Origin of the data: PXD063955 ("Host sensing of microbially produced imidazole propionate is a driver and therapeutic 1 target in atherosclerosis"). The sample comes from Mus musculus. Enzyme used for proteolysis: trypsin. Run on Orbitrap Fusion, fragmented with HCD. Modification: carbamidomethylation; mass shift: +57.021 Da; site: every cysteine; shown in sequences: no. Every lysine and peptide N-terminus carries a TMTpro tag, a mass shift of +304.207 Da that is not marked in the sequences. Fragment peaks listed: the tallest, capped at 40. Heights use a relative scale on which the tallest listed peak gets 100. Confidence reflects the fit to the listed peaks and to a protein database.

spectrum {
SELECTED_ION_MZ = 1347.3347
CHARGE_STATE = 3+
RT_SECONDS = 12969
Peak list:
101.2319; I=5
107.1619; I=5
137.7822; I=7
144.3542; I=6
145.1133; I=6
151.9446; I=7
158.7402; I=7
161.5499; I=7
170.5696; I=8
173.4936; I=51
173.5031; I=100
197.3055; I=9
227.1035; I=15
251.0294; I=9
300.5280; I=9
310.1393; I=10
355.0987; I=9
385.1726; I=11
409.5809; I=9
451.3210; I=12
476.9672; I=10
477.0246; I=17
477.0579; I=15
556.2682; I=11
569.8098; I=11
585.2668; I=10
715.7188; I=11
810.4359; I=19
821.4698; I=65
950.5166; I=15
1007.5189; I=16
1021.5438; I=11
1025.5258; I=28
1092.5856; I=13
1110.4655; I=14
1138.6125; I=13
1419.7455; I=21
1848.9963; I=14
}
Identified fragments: y1 = 451.3210; y5 = 821.4698; y6 = 950.5166; y7 = 1021.5438; y8 = 1092.5856; y11 = 1419.7455; b4 = 810.4359; b6 = 1025.5258; b7 = 1138.6125; b6-18 = 1007.5189; internal-PSEA = 385.1726
Candidate: DYVQSQLQGSEAAPETVEPSEAPVMAAEPTGDK, 0.90
Molecular formula: C161[13C]14H277N39[15N]4O63S
Order not fixed by the main ion series: D1-Q4, S5-Q6, Q8-A22, P23-M25, P29-D32